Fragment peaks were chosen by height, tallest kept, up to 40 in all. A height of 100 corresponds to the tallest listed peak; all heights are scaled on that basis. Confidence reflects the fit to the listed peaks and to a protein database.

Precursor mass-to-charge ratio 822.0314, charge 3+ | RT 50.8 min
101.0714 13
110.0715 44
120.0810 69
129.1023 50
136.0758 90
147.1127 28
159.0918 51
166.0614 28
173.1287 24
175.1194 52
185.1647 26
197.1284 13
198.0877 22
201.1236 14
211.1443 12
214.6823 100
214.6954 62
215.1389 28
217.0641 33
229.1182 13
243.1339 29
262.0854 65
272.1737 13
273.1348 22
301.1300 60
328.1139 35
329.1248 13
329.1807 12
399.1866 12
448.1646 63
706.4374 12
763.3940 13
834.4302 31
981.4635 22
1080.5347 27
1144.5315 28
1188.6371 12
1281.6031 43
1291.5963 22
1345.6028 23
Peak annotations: 120.0810 -> imm(F), 129.1023 -> y1-H2O+, 136.0758 -> imm(Y), 147.1127 -> y1+, 159.0918 -> imm(W), 198.0877 -> b2-CH4SO+, 262.0854 -> b2+, 328.1139 -> int PDD, 448.1646 -> b3+, 763.3940 -> y6+, 834.4302 -> y7+, 981.4635 -> y8+, 1080.5347 -> y9-CH4SO+, 1144.5315 -> y9+, 1291.5963 -> y10+
Top hit: M(ox)NWIDAPDDVFYM(ox)ATEETRK
Reliability: fairly high
Share of listed intensity explained: 46%
Cleavages seen: 8 of 19
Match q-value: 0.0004
From protein: Metastasis-associated protein MTA1 (MTA1, Q13330)
Position in protein: 648-667
Protein's organism: Homo sapiens

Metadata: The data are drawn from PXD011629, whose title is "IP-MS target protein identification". Sample conditions: material: SDS-PAGE gel band of immunoprecipitate; treatment: immunoprecipitation with monoclonal antibody; extract: antibody pull-down, in-gel digest. Cleavage enzyme: trypsin. Method used for fragmentation: HCD.